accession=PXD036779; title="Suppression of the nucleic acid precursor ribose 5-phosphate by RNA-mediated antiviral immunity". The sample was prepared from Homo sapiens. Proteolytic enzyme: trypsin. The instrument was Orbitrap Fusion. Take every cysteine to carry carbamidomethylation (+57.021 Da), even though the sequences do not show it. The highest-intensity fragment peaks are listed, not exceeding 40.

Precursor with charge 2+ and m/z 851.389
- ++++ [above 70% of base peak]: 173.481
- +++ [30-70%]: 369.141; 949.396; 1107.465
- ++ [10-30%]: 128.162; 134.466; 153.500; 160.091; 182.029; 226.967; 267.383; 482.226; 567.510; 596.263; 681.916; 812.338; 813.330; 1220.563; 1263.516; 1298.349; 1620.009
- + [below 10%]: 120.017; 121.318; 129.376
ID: [Gln->pyro-Glu]-QQELLSAHTDFCNR
Assignment confidence: probable, 90%
Close rivals: none
Modifications: cyclisation to pyroglutamate on the N-terminus; Chemical formula: C71H108N22O25S; Calculated mass: 1700.7577 Da; Bond coverage: 6 of 13; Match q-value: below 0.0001; Protein's organism: Homo sapiens; Stretches of unproven order: Q1-E3, S6-A7, T9-D10, F11-R14
Peak annotations:
b3	369.14
b4	482.23
y4	596.26
y6	812.34
y7	949.40
y9	1107.47